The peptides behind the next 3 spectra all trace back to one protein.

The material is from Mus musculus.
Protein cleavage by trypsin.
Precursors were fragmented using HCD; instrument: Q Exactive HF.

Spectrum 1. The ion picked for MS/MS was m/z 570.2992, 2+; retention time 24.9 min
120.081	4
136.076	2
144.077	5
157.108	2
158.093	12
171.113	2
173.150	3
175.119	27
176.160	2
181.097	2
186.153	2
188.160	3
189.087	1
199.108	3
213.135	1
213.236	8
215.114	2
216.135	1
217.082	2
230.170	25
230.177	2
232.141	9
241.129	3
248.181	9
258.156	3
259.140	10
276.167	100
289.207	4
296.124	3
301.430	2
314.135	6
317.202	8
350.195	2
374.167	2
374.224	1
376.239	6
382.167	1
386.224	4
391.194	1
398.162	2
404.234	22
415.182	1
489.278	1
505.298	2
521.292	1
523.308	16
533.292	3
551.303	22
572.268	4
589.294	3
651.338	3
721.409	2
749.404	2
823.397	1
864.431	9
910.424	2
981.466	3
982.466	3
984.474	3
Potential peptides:
#1 [+229.1629]-SSFPTDTR | 99%
Ion assignments: 120.081 (immonium F), 157.108 (y1-H2O), 158.093 (y1-NH3), 171.113 (int. PT-CO), 175.119 (y1), 181.097 (int. PT-H2O), 189.087 (int. TD-CO), 199.108 (int. PT), 217.082 (int. TD), 230.170 (intact tag), 258.156 (y2-H2O), 259.140 (y2-NH3), 276.167 (y2), 289.207 (a1), 296.124 (int. PTD-H2O), 314.135 (int. PTD), 317.202 (b1), 374.167 (y3-NH3), 376.239 (a2), 386.224 (b2-H2O), 391.194 (y3), 404.234 (b2), 415.182 (int. PTDT), 523.308 (a3), 533.292 (b3-H2O), 551.303 (b3), 572.268 (y5-NH3), 589.294 (y5), 721.409 (a5), 749.404 (b5), 823.397 (y7), 864.431 (b6)

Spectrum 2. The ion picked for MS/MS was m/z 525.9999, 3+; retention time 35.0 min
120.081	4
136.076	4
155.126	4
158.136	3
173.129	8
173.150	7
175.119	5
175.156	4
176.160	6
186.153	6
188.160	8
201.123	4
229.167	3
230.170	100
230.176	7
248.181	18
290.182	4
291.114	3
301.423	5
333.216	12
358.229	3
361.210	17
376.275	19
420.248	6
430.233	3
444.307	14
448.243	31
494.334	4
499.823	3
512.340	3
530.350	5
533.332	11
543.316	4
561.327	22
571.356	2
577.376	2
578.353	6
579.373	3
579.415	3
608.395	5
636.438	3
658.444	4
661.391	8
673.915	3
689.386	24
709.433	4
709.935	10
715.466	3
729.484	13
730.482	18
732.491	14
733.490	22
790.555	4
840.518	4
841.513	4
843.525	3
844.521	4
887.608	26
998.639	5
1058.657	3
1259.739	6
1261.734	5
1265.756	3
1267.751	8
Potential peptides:
#1 [+229.1629]-MSIQPGK[+229.1629]K[+229.1629] | 99%
Ion assignments: 230.170 (intact tag), 333.216 (a1), 361.210 (b1), 376.275 (y1), 420.248 (a2), 430.233 (b2-H2O), 444.307 (y4²⁺), 448.243 (b2), 499.823 (y5-NH3²⁺), 512.340 (int. PGK[+229.1629]), 533.332 (a3), 543.316 (b3-H2O), 561.327 (b3), 608.395 (y7²⁺), 661.391 (a4), 689.386 (b4), 790.555 (y3), 887.608 (y4), 998.639 (y5-NH3)

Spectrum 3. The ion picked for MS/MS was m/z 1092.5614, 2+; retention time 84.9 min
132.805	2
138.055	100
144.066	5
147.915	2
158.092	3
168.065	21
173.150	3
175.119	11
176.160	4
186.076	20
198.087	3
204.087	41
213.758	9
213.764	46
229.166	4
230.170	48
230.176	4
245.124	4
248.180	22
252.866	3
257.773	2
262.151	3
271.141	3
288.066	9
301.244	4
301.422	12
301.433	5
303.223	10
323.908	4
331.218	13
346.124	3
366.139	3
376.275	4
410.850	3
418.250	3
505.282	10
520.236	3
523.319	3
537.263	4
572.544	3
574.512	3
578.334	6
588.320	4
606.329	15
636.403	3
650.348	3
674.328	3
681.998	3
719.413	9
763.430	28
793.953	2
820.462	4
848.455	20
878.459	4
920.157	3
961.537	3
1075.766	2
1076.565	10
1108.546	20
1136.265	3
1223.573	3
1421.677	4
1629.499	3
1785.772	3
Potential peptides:
#1 [+229.1629]-TSSTLEIDTEDLISTSSR | 99%
Ion assignments: 158.092 (y1-NH3), 175.119 (y1), 230.170 (intact tag), 245.124 (y2-NH3), 262.151 (y2), 303.223 (a1), 331.218 (b1), 346.124 (int. DTE), 418.250 (b2), 505.282 (b3), 520.236 (y5-NH3), 537.263 (y5), 578.334 (a4), 588.320 (b4-H2O), 606.329 (b4), 650.348 (y6), 719.413 (b5), 763.430 (y7), 820.462 (a6), 848.455 (b6), 878.459 (y8), 961.537 (b7), 1076.565 (b8), 1108.546 (y10), 1223.573 (y11), 1421.677 (b11)

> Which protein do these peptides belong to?
E3 ubiquitin-protein ligase HECW2 (Hecw2, Q6I6G8).